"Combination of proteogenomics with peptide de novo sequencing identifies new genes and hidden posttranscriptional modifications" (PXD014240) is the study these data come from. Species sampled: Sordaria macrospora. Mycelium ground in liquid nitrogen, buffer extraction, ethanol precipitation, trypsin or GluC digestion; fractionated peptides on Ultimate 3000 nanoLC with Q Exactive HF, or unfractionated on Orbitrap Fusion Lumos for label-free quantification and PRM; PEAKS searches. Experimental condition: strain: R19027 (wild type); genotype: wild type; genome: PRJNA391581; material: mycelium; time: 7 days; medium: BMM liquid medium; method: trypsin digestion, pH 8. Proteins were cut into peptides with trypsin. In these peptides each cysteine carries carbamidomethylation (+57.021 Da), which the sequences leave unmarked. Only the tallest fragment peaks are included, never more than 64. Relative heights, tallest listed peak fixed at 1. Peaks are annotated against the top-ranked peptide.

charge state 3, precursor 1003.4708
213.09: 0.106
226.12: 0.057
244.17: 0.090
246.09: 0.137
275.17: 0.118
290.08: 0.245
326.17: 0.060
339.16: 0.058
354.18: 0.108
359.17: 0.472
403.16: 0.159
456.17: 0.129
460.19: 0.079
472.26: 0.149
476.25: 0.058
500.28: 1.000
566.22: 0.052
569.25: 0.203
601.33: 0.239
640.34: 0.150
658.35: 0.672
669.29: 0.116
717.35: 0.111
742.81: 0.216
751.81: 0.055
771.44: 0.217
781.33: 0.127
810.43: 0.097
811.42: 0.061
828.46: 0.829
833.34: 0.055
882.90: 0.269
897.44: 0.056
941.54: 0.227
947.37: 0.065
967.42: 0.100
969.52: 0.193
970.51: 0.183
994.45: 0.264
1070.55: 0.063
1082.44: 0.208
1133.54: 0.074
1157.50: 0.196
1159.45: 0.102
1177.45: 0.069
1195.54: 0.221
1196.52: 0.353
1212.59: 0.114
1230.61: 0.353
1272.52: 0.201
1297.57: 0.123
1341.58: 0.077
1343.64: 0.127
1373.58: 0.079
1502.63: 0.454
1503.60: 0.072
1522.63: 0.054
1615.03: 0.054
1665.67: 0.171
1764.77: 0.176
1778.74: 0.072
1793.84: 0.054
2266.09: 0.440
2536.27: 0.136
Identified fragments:
  275.17 y2
  500.28 y4
  601.33 y5
  658.35 y6
  771.44 y7
  828.46 y8
  941.54 y9
  1230.61 y11
  326.17 b3
  994.45 b9
  1157.50 b10
  1272.52 b11
  1373.58 b12
  1502.63 b13
  1665.67 b14
  640.34 y6-H2O
  810.43 y8-H2O
  811.42 y8-NH3
  1212.59 y11-H2O
  476.25 b5-H2O
  226.12 PQ internal
  290.08 CE internal
  354.18 PQQ internal
  403.16 LCE internal
  460.19 CEIG internal
  566.22 EYLC internal
  669.29 PAEDQQ internal
Ranked matches:
#1 EPVPAEDQQYDTEYLCEIGIGTPQQK, probability 99%
Elemental formula: C130H198N32O48S
Calculated monoisotopic mass: 3007.3757 Da
Explained intensity: 55%
Cleavages seen: 15 of 25
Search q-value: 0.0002
From protein: Peptidase A1 domain-containing protein (SMACR_07843, A0A8S8ZLD4)
Species: Sordaria macrospora
Termini: one end was not made by the enzyme